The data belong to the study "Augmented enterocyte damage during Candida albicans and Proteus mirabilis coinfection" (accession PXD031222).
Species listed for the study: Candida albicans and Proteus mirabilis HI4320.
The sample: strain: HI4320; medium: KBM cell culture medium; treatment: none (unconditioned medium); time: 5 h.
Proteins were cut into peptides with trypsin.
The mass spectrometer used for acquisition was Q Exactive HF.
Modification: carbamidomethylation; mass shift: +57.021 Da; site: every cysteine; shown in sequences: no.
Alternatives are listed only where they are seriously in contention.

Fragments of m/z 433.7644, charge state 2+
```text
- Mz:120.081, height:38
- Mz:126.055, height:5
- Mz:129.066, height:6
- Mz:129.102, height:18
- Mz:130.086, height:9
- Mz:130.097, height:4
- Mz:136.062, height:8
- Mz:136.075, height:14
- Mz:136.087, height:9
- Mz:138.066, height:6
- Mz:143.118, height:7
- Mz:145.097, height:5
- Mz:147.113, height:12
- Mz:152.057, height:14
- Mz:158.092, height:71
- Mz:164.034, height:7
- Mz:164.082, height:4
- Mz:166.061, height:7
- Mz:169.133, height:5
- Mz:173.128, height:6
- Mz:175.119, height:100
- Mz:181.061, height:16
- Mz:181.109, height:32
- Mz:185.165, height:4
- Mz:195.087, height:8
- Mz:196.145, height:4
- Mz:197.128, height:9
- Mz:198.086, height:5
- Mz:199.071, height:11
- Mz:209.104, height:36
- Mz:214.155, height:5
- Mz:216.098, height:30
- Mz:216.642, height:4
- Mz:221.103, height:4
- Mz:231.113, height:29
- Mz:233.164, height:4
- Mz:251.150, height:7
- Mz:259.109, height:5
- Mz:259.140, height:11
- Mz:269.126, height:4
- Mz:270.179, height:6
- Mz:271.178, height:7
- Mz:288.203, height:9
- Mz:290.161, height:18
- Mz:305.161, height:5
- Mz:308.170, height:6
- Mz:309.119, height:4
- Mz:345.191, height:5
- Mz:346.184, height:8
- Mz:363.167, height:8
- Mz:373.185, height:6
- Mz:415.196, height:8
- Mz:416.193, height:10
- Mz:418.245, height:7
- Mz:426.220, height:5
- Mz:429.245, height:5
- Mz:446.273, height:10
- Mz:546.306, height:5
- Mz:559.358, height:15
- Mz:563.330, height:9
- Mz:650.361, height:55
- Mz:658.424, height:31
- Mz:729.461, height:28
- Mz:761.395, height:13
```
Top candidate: HAVLGITR - 0.99
Molecular formula: C38H67N13O10
Precursor mass error: +1.0 ppm
Explained intensity: 43%
Bond coverage: 5 of 7
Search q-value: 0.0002
Taxon: Proteus mirabilis
Observed mass: 865.514 Da
Order not shown by the fragments: G5-T7
Explained peaks:
```text
- Mz:120.081, height:38, label:unassigned
- Mz:126.055, height:5, label:unassigned
- Mz:129.066, height:6, label:unassigned
- Mz:129.102, height:18, label:unassigned
- Mz:130.086, height:9, label:unassigned
- Mz:130.097, height:4, label:unassigned
- Mz:136.062, height:8, label:unassigned
- Mz:136.075, height:14, label:unassigned
- Mz:136.087, height:9, label:unassigned
- Mz:138.066, height:6, label:unassigned
- Mz:143.118, height:7, label:unassigned
- Mz:145.097, height:5, label:unassigned
- Mz:147.113, height:12, label:unassigned
- Mz:152.057, height:14, label:unassigned
- Mz:158.092, height:71, label:y1-NH3
- Mz:164.034, height:7, label:unassigned
- Mz:164.082, height:4, label:unassigned
- Mz:166.061, height:7, label:unassigned
- Mz:169.133, height:5, label:unassigned
- Mz:173.128, height:6, label:unassigned
- Mz:175.119, height:100, label:y1
- Mz:181.061, height:16, label:unassigned
- Mz:181.109, height:32, label:a2
- Mz:185.165, height:4, label:unassigned
- Mz:195.087, height:8, label:unassigned
- Mz:196.145, height:4, label:unassigned
- Mz:197.128, height:9, label:unassigned
- Mz:198.086, height:5, label:unassigned
- Mz:199.071, height:11, label:unassigned
- Mz:209.104, height:36, label:b2
- Mz:214.155, height:5, label:unassigned
- Mz:216.098, height:30, label:unassigned
- Mz:216.642, height:4, label:unassigned
- Mz:221.103, height:4, label:unassigned
- Mz:231.113, height:29, label:unassigned
- Mz:233.164, height:4, label:unassigned
- Mz:251.150, height:7, label:unassigned
- Mz:259.109, height:5, label:unassigned
- Mz:259.140, height:11, label:y2-NH3
- Mz:269.126, height:4, label:unassigned
- Mz:270.179, height:6, label:internal VLG
- Mz:271.178, height:7, label:y5-H2O²⁺
- Mz:288.203, height:9, label:unassigned
- Mz:290.161, height:18, label:b3-H2O
- Mz:305.161, height:5, label:unassigned
- Mz:308.170, height:6, label:b3
- Mz:309.119, height:4, label:unassigned
- Mz:345.191, height:5, label:unassigned
- Mz:346.184, height:8, label:unassigned
- Mz:363.167, height:8, label:unassigned
- Mz:373.185, height:6, label:unassigned
- Mz:415.196, height:8, label:unassigned
- Mz:416.193, height:10, label:unassigned
- Mz:418.245, height:7, label:unassigned
- Mz:426.220, height:5, label:unassigned
- Mz:429.245, height:5, label:y4-NH3
- Mz:446.273, height:10, label:y4
- Mz:546.306, height:5, label:unassigned
- Mz:559.358, height:15, label:y5
- Mz:563.330, height:9, label:unassigned
- Mz:650.361, height:55, label:unassigned
- Mz:658.424, height:31, label:y6
- Mz:729.461, height:28, label:y7
- Mz:761.395, height:13, label:unassigned
```